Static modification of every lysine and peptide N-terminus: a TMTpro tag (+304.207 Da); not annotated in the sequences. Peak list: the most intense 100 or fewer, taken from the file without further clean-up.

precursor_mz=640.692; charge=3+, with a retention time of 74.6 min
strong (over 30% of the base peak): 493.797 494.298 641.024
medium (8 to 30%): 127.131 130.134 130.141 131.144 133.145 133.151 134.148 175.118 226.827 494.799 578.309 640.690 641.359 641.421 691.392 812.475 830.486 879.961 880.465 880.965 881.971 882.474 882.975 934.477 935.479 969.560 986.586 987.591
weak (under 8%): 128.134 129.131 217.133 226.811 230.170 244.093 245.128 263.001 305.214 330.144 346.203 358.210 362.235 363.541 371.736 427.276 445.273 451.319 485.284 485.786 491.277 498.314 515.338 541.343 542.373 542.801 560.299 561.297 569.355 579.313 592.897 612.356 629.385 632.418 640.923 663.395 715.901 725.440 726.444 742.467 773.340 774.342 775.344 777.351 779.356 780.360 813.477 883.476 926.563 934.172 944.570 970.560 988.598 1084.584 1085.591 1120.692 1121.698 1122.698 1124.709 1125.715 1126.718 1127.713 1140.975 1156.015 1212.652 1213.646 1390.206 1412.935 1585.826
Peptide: GQ[Deamidated]SLQDPFLNALRR
Estimated confidence: firm, 99%
PTMs: deamidation on Q2
Calculated mass: 1919.0549 Da
Matched intensity: 71%
Order taken from the database: Q5-D6, A11-R13
Ions assigned: [(127.13, "reporter ion"), (128.13, "reporter ion"), (129.13, "reporter ion"), (130.13, "reporter ion"), (130.14, "reporter ion"), (131.14, "reporter ion"), (133.15, "reporter ion"), (133.15, "reporter ion"), (134.15, "reporter ion"), (175.12, "y1+"), (217.13, "internal-PF-CO"), (244.09, "internal-QD"), (245.13, "internal-PF"), (305.21, "intact tag"), (358.21, "internal-PFL"), (362.24, "b1+"), (371.74, "y6++"), (427.28, "y3-NH3+"), (445.27, "y7++"), (485.28, "y8-NH3++"), (485.79, "y8-NH3++ 13C"), (491.28, "b2+"), (493.80, "y8++"), (494.30, "y8++ 13C"), (494.80, "y8++ 13C2"), (498.31, "y4-NH3+"), (515.34, "y4+"), (542.80, "y9-NH3++"), (560.30, "b3-H2O+"), (561.30, "b3-H2O+ 13C"), (578.31, "b3+"), (579.31, "b3+ 13C"), (612.36, "y5-NH3+"), (629.39, "y5+"), (640.69, "prec+++"), (641.02, "prec+++ 13C"), (641.36, "prec+++ 13C2"), (663.40, "a4+"), (691.39, "b4+"), (725.44, "y6-NH3+"), (726.44, "y6-NH3+ 13C"), (742.47, "y6+"), (934.48, "b6+"), (935.48, "b6+ 13C"), (969.56, "y8-NH3+"), (970.56, "y8-NH3+ 13C"), (986.59, "y8+"), (987.59, "y8+ 13C"), (988.60, "y8+ 13C2"), (1084.58, "y9-NH3+"), (1085.59, "y9-NH3+ 13C"), (1212.65, "y10-NH3+"), (1213.65, "y10-NH3+ 13C")]

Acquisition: Proteolysis was carried out with trypsin. Instrument of acquisition: Orbitrap Fusion Lumos.